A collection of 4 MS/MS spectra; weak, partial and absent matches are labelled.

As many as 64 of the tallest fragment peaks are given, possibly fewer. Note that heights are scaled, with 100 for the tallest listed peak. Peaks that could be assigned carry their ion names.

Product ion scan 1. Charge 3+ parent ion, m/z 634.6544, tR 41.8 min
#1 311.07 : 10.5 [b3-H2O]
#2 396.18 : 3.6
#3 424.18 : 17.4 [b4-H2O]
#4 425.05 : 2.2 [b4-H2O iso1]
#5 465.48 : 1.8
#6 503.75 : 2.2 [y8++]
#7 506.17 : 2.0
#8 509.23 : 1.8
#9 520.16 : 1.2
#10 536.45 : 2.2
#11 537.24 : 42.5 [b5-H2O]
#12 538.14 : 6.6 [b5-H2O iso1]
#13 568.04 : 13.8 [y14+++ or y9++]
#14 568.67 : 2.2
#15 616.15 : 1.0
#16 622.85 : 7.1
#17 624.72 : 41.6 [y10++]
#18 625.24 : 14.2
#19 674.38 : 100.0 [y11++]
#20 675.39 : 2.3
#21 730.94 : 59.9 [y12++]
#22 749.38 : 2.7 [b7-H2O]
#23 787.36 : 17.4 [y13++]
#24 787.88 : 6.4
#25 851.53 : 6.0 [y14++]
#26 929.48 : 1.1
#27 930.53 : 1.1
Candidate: EAQLLVIENEVCNHYK - 90%
Mass error: +3.2 ppm | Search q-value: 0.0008

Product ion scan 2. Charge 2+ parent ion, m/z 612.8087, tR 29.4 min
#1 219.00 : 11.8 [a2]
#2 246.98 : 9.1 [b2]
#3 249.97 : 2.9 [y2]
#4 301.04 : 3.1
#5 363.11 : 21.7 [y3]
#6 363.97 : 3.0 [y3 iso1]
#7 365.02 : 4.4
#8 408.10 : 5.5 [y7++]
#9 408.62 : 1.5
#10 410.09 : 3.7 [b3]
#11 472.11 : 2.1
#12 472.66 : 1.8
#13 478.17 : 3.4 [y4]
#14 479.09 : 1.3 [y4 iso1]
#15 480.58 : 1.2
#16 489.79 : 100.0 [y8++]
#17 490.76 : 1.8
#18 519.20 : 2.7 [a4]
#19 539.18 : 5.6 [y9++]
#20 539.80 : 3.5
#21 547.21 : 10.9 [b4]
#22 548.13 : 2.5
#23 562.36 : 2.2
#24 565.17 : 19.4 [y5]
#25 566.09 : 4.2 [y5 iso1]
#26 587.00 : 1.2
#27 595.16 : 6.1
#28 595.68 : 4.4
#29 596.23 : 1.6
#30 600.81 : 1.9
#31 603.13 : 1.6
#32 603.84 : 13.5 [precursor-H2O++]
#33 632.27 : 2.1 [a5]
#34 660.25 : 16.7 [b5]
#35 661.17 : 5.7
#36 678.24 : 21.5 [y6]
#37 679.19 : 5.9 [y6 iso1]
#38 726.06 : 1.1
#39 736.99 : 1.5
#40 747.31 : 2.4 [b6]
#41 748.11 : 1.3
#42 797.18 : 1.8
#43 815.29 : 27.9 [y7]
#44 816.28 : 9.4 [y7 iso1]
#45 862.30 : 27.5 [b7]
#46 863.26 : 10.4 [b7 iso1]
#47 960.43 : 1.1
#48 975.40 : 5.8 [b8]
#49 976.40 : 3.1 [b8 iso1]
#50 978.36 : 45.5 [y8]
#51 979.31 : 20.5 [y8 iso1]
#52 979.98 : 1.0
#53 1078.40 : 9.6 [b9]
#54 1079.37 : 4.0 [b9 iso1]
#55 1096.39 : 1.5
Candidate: FVYHLSDLCK - 99%
Mass error: +1.6 ppm | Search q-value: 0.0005

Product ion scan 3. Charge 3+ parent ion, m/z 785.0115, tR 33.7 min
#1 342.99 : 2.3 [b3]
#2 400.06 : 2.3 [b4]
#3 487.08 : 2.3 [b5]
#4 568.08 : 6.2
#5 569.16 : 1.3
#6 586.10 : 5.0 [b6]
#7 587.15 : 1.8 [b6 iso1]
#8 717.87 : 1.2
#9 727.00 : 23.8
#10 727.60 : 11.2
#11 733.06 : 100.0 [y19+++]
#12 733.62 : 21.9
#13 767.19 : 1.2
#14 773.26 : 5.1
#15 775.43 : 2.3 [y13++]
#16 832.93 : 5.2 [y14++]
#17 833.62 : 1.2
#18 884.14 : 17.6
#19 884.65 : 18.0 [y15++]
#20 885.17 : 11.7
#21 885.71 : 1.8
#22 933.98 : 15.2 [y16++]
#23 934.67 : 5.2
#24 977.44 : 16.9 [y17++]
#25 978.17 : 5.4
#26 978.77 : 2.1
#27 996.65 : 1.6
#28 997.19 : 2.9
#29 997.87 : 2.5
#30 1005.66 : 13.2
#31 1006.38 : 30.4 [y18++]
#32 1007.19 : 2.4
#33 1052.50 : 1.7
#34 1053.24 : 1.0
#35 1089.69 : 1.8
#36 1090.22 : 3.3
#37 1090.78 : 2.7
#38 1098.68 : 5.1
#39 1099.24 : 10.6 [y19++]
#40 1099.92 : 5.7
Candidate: GVWGSVCDDNWGEKEDQVVCK - 99%
Mass error: -1.0 ppm | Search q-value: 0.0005

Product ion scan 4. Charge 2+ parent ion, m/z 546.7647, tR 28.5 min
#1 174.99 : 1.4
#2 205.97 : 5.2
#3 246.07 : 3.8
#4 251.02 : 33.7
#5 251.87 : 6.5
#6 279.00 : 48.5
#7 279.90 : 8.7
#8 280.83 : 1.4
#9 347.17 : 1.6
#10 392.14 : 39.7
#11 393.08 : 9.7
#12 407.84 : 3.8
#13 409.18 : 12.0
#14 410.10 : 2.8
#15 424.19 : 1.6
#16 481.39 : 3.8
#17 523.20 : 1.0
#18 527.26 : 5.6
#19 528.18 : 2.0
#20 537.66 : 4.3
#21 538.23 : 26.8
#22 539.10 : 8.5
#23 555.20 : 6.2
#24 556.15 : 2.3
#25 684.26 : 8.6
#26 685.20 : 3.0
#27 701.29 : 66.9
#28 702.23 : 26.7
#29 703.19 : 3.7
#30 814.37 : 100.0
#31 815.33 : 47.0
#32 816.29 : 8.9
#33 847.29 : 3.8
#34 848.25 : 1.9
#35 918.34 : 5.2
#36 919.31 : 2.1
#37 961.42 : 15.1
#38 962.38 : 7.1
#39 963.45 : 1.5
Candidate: unknown

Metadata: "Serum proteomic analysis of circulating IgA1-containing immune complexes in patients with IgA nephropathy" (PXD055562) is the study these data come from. Organism of origin: Homo sapiens. The study asks which serum proteins travel with IgA1 in circulating immune complexes in IgA nephropathy. Serum IgA1 from patients and healthy controls was purified and separated by size exclusion chromatography into three molecular forms: immune complexes, polymeric IgA1 and monomeric IgA1. Each form was proteolytically digested and its proteome profiled by LC-MS. Proteolysis was carried out with trypsin. Instrument for these spectra: LTQ Orbitrap Velos. MS2 resolution: low (0.5 m/z tolerance).